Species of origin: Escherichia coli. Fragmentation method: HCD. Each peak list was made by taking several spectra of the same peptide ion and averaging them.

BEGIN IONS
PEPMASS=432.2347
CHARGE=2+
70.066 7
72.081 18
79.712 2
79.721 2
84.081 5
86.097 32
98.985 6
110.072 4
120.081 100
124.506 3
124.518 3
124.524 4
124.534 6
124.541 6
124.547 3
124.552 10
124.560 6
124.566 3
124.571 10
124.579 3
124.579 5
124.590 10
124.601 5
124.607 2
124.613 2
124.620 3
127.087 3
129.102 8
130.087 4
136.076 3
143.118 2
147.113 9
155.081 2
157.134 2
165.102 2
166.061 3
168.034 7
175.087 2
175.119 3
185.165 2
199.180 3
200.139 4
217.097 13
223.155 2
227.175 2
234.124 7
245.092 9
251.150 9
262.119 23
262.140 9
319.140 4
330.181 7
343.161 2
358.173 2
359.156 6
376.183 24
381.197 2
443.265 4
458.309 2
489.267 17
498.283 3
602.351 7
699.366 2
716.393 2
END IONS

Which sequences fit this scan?
FNIINDK [99%]

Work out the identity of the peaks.
84.08 is immonium K-NH3 | 86.10 is immonium L/I | 120.08 is immonium F | 129.10 is y1-H2O | 130.09 is y1-NH3 | 147.11 is y1 | 199.18 is internal-II-CO | 227.18 is internal-II | 234.12 is a2 | 245.09 is b2-NH3 | 262.12 is b2 | 262.14 is y2 | 343.16 is internal-IND | 358.17 is b3-NH3 | 359.16 is y3-NH3 | 376.18 is y3 | 489.27 is y4 | 716.39 is y6

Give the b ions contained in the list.
b2.